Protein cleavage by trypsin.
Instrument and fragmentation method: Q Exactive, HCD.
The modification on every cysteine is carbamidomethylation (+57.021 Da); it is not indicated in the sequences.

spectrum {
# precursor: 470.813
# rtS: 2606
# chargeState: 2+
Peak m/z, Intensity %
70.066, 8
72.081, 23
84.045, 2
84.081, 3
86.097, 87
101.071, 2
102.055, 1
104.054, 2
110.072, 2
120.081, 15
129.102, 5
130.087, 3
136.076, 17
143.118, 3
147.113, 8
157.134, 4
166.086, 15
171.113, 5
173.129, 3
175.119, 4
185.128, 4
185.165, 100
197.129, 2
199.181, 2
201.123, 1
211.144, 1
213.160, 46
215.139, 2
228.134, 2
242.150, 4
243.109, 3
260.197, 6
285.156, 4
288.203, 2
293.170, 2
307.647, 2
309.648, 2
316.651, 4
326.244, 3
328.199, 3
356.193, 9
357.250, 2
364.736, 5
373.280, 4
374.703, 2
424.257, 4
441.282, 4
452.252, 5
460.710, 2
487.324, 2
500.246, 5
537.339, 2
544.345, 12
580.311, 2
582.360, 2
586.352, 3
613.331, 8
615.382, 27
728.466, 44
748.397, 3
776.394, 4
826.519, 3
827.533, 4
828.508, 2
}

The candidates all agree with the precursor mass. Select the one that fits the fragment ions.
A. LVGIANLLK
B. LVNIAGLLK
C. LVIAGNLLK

LVIAGNLLK, listed as C. Matched b and y ions: 8 for A, 7 for B and 11 for C.

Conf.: confident, 99%
Fragment ions: {"y1": 147.113, "y2": 260.197, "y3": 373.280, "y4": 487.324, "y5": 544.345, "y6": 615.382, "y7": 728.466, "y7^2": 364.736, "y8": 827.533, "b2": 213.160, "b3": 326.244, "y1-H2O": 129.102, "y1-NH3": 130.087, "a2": 185.165, "IA-CO internal": 157.134, "IA internal": 185.128, "NL internal": 228.134, "IAG internal": 242.150, "AGN internal": 243.109, "GNL internal": 285.156, "IAGN internal": 356.193, "imm. V": 72.081, "imm. K-NH3": 84.081, "imm. L/I": 86.097}